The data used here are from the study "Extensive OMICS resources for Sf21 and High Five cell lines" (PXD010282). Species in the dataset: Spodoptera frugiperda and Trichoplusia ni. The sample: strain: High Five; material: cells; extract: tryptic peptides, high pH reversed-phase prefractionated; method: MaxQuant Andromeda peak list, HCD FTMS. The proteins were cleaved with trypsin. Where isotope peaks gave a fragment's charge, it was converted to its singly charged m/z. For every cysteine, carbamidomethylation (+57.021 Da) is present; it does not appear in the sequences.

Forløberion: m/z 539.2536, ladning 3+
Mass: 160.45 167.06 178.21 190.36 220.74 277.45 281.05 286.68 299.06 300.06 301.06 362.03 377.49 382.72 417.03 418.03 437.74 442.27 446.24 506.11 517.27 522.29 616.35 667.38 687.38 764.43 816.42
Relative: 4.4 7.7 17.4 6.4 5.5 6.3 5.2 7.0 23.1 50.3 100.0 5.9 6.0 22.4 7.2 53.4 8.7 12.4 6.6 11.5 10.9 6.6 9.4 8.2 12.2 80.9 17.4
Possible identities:
* VSEM(+15.99)GTACNKFDLK (60%)
What each peak is: 382.72 y6^2; 522.29 y4; 764.43 y6